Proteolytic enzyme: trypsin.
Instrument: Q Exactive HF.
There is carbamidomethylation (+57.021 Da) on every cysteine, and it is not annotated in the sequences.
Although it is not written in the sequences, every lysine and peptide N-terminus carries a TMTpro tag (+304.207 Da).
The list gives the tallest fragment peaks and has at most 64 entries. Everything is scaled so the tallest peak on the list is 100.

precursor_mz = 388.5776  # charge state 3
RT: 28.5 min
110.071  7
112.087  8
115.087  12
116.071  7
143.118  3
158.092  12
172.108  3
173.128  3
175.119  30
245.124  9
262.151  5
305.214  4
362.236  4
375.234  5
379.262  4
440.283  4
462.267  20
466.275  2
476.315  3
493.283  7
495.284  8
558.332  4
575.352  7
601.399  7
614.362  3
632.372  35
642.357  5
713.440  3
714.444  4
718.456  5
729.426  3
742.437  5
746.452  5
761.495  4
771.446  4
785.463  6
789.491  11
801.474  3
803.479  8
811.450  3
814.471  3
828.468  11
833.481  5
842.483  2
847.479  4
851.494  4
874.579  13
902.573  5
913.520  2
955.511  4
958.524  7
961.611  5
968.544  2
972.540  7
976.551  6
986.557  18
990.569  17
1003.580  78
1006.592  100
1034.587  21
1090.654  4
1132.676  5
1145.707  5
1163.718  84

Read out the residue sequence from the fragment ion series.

The precursor ion (m/z 388.5776, charge 3+) has a neutral mass of 1162.711 Da.

y ladder, read from the C-terminal end, beginning with water plus a proton (19.018):
y1 175.119: +156.101 = R
y2 262.151: +87.032 = S
y3 375.234: +113.083 = L/I
y4 462.267: +87.033 = S
y5 575.352: +113.085 = L/I
y6 632.372: +57.020 = G
Gap between the last y ion and the whole peptide (MH+): 531.35 = a gap that fits A + R, or L/I + N, or Q + V, after taking off the terminal +304.21 (order open)

For the b series, read from the N-terminus and start from a proton (1.007):
b1 362.236: +361.229 = G with the terminal +304.21
b? 789.491: +427.255 = an unread stretch
b? 902.573: +113.082 = L/I
What is left from the last b ion to MH+ less water: 243.13 = a gap that fits R + S (order open)

Joining the ladders at b 362.236 and y 632.372: 170.12 = a gap that fits A + V, or G + L/I (order open)

Combined: G[170.12 Da]GLSLSR. These steps give only the mass of each gap. Leu and Ile weigh the same, so both are written L.

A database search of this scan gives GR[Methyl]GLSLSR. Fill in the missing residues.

The gap of 170.12 is R[Methyl], calculated 170.117.
Total: 1162.711 Da calculated, 1162.711 Da from the precursor.

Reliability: 0.90
Peak annotations: immonium R-NH3 at 112.087, y1-NH3 at 158.092, y1 at 175.119, y2-NH3 at 245.124, y2 at 262.151, intact tag at 305.214, b1 at 362.236, y3 at 375.234, y4 at 462.267, y5 at 575.352, y6-H2O at 614.362, y6 at 632.372, a5 at 761.495, y7-NH3 at 785.463, b5 at 789.491, a6 at 874.579, b6 at 902.573, p at 1163.718